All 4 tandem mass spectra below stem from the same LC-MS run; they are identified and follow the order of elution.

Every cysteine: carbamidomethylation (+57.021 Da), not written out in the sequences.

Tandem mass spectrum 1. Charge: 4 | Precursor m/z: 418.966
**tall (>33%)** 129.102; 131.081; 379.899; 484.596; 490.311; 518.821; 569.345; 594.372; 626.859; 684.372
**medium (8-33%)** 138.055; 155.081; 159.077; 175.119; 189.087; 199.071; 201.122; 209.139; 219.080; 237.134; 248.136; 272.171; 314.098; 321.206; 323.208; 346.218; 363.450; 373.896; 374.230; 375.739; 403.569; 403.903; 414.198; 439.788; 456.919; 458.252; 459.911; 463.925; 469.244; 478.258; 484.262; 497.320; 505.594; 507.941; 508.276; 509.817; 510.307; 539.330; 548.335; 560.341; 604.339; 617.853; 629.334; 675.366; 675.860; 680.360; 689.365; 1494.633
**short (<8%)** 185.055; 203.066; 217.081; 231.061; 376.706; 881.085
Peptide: SAM[Oxidation]DDTGTKRPPKPR
Match confidence: 99%
Close rivals: none
Interpreted peaks:
131.081 → a2
569.345 → y10^2
684.372 → y12^2
518.821 → y9^2
626.859 → y11^2
379.899 → y10^3
490.311 → y8^2
594.372 → y5
159.077 → b2
439.788 → y7^2
272.171 → y2
189.087 → int DT-CO
175.119 → y1
675.860 → y12-NH3^2
675.366 → y12-H2O^2
617.853 → y11-H2O^2
560.341 → y10-H2O^2
497.320 → y4
510.307 → y9-NH3^2
375.739 → y6^2
505.594 → y13^3
199.071 → int DT-H2O
219.080 → int AM[Oxidation]
509.817 → y9-H2O^2
323.208 → int PPK
346.218 → y9^3
203.066 → int DD-CO
231.061 → int DD
217.081 → int DT

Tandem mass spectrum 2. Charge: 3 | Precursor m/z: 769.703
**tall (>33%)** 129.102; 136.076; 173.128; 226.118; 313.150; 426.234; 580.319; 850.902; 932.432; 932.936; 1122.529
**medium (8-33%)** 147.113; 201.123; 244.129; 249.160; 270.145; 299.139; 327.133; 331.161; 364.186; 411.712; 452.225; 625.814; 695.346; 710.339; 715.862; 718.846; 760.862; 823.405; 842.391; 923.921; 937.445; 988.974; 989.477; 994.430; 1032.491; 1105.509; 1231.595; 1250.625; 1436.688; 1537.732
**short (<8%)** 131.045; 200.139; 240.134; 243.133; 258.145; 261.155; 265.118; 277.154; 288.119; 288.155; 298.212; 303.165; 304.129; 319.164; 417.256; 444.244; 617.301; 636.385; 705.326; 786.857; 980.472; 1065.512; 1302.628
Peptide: [Carbamyl]-SISLYYTGEKGQNQDYRGGK
Match confidence: 99%
Close rivals: none
Interpreted peaks:
313.150 → b3-H2O
1122.529 → y10
129.102 → y1-H2O
580.319 → y5
932.936 → y16^2 isotope
850.902 → y15^2
226.118 → b2-H2O
136.076 → Y immonium
932.432 → y16^2
426.234 → b4-H2O
173.128 → int IS-CO
331.161 → b3
1032.491 → y18^2
201.123 → int IS
718.846 → y13^2
989.477 → y17^2 isotope
244.129 → b2
625.814 → y11^2
1436.688 → y13
842.391 → y15-NH3^2
299.139 → int YY-CO
760.862 → y14-NH3^2
937.445 → y8
1250.625 → y11
1537.732 → y14
364.186 → int SLY
988.974 → y17^2
695.346 → y6
327.133 → int YY
923.921 → y16-NH3^2
710.339 → y13-NH3^2
249.160 → int LY-CO
823.405 → y7
147.113 → y1
1105.509 → y10-NH3
265.118 → int YT
240.134 → int EK-H2O
417.256 → y4
288.119 → int TGE
617.301 → y11-NH3^2
303.165 → a3
277.154 → int LY
261.155 → y3
131.045 → b1
444.244 → b4
258.145 → int EK
1065.512 → y9

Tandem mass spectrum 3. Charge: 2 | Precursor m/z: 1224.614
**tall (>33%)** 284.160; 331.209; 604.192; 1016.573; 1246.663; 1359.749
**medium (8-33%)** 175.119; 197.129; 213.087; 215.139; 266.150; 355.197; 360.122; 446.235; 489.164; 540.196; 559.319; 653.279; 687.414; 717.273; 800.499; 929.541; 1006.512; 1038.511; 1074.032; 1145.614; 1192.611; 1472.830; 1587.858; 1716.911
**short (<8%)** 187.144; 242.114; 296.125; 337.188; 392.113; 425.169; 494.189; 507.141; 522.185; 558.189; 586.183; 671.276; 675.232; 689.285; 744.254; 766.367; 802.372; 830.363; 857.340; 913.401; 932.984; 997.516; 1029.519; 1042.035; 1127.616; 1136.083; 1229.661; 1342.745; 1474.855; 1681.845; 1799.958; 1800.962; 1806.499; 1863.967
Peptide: ITSAPDM[Oxidation]EDILTESEIKLDGVR
Match confidence: 99%
Close rivals: none
Interpreted peaks:
331.209 → y3
1246.663 → y11
1359.749 → y12
604.192 → int PDM[Oxidation]ED
1016.573 → y9
284.160 → b3-H2O
1006.512 → y18-CH4SO^2
1472.830 → y13
687.414 → y6
559.319 → y5
489.164 → int PDM[Oxidation]E
446.235 → y4
1145.614 → y10
800.499 → y7
360.122 → int PDM[Oxidation]
1587.858 → y14
175.119 → y1
1038.511 → y18^2
355.197 → b4-H2O
1716.911 → y15
717.273 → int PDM[Oxidation]EDI
215.139 → b2
929.541 → y8
197.129 → b2-H2O
213.087 → int PD
1192.611 → precursor-CH4SO^2
1074.032 → y19^2
187.144 → a2
392.113 → int DM[Oxidation]E
1042.035 → y19-CH4SO^2
507.141 → int DM[Oxidation]ED

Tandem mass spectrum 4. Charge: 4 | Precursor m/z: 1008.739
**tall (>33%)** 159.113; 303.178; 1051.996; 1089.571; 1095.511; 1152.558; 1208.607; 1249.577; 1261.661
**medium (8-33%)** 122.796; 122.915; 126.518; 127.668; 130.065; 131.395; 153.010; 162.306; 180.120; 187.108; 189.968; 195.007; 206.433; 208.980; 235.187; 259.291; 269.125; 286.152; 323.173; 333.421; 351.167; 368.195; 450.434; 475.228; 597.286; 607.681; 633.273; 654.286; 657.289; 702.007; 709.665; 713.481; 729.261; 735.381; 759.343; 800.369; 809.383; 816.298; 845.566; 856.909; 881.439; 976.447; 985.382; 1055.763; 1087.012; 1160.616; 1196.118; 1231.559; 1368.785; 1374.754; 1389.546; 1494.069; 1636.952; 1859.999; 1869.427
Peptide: SVGGSEHPPQWSPNGVLLSPEDEEELTAPEKFLGDQR
Match confidence: 90%
Close rivals: none
Interpreted peaks:
1051.996 → y18^2
303.178 → y2
1089.571 → y9
1095.511 → y19^2
1261.661 → y11
1249.577 → b12
159.113 → a2
1208.607 → y21^2
269.125 → int PNG
654.286 → b7
1160.616 → y10
1087.012 → y19-NH3^2
323.173 → int PPQ
881.439 → y15^2
759.343 → b15^2
735.381 → y6
729.261 → int PEDEEE
368.195 → y6^2
1374.754 → y12
976.447 → b10
800.369 → b16-NH3^2
1231.559 → b12-H2O
187.108 → b2
475.228 → y4
856.909 → b17-NH3^2
286.152 → y2-NH3

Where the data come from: Sample source (organism): Homo sapiens. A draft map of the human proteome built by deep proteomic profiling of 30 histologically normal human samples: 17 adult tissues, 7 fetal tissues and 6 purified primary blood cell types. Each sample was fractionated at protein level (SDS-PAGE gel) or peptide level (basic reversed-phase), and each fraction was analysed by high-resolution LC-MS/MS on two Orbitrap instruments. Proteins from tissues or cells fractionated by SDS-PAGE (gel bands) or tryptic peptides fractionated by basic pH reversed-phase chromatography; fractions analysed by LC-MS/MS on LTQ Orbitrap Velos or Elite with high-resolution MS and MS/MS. Sample details: clinical group: histologically normal; time: fetal; material: ovary; extract: basic reversed-phase peptide fractionation; method: basic reversed-phase fractionation, LTQ Orbitrap Elite; fraction: 09. The peptides come from proteins digested with trypsin. The fragments were produced by HCD.